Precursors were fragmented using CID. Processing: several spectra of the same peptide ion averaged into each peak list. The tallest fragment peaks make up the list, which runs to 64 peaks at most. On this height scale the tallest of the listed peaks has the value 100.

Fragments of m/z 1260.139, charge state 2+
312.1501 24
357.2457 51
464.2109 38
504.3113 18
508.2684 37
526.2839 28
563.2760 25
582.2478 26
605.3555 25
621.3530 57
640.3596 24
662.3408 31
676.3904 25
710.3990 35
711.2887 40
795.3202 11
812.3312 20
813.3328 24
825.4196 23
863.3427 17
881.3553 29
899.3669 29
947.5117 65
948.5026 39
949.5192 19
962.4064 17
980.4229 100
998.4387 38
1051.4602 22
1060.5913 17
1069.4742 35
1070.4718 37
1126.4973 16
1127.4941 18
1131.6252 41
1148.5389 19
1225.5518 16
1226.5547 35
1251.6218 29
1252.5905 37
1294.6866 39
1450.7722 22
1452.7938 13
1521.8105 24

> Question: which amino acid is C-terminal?
K, lysine.

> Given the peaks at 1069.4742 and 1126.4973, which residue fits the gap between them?
The two peaks differ by 57.0231; this matches glycine (G), residue mass 57.0215.

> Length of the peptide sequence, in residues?
Peptide length = 24 residues.

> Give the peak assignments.
y3 +PLK = 357.25; y4 +F = 504.31; y5 +T = 605.36; y6 +A = 676.39; y9 +GDV = 947.51; y10 +I = 1060.59; y11 +A = 1131.63; y12 +Y = 1294.69; y14 +GV = 1450.77; y15 +A = 1521.81; b5 = 582.25; b6 +E = 711.29; b7 +T = 812.33; b8 +S = 899.37; b9 +V = 998.44; b10 +A = 1069.47; b11 +G = 1126.50; b12 +V = 1225.55; b8-H2O = 881.36; b9-H2O = 980.42; b10-H2O = 1051.46; p-NH3 2+ = 1251.62; y9 isotope = 948.50; y9 2nd isotope = 949.52; b10 isotope = 1070.47; b11 isotope = 1127.49

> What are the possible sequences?
TDAFFETSVAGVYAIGDVATFPLK
Chance of being right: 0.99
Lower-ranked matches: n/a

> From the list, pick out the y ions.
y3, y4, y5, y6, y9, y10, y11, y12, y14 and y15.